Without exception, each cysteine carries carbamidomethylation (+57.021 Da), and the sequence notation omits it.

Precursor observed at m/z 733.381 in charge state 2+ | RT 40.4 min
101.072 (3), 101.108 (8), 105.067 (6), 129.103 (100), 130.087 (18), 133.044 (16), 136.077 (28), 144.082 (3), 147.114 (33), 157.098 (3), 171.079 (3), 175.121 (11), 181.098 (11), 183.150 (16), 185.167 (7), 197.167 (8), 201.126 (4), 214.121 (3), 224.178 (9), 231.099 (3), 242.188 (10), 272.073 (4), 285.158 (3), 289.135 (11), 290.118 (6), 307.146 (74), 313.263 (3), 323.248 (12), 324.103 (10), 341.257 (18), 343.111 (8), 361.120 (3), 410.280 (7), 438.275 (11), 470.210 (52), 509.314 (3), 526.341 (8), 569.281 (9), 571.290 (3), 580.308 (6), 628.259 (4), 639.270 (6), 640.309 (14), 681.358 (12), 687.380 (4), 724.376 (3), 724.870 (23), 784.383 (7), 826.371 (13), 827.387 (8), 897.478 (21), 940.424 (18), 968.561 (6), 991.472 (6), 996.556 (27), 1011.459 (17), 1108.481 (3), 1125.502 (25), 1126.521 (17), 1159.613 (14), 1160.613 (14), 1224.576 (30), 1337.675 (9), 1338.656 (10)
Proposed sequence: KLVNANGEAVYCK, confident, 99%
Modifications: only the fixed ones
Elemental formula: C63H104N18O20S
Calculated monoisotopic mass: 1464.7395 Da
Intensity explained: 80%
Bond coverage: 11 of 12
Protein: Catalase (CAT, P04040)
Protein's organism: Homo sapiens
Precursor neutral mass: 1464.747 Da
Order not shown by the fragments: G7-E8
Matched peaks:
101.072 3 unassigned
101.108 8 a1
105.067 6 unassigned
129.103 100 y1-H2O
130.087 18 y1-NH3
133.044 16 immonium C(cam)
136.077 28 immonium Y
144.082 3 unassigned
147.114 33 y1
157.098 3 unassigned
171.079 3 unassigned
175.121 11 unassigned
181.098 11 unassigned
183.150 16 unassigned
185.167 7 unassigned
197.167 8 unassigned
201.126 4 unassigned
214.121 3 internal VN
224.178 9 b2-H2O
231.099 3 unassigned
242.188 10 b2
272.073 4 unassigned
285.158 3 internal VNA
289.135 11 y2-H2O
290.118 6 y2-NH3
307.146 74 y2
313.263 3 a3
323.248 12 b3-H2O
324.103 10 internal YC
341.257 18 b3
343.111 8 unassigned
361.120 3 unassigned
410.280 7 unassigned
438.275 11 b4-NH3
470.210 52 y3
509.314 3 b5-NH3
526.341 8 b5
569.281 9 y4
571.290 3 unassigned
580.308 6 b11^2+
628.259 4 unassigned
639.270 6 unassigned
640.309 14 y5
681.358 12 unassigned
687.380 4 unassigned
724.376 3 p-H2O^2+
724.870 23 p-NH3^2+
784.383 7 unassigned
826.371 13 y7
827.387 8 unassigned
897.478 21 b9
940.424 18 y8
968.561 6 a10
991.472 6 unassigned
996.556 27 b10
1011.459 17 y9
1108.481 3 y10-NH3
1125.502 25 y10
1126.521 17 unassigned
1159.613 14 b11
1160.613 14 b11 13C
1224.576 30 y11
1337.675 9 y12
1338.656 10 unassigned

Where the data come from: Derived from Homo sapiens. The sample: method: Q Exactive, LC-MS/MS. Fragmentation mode: HCD.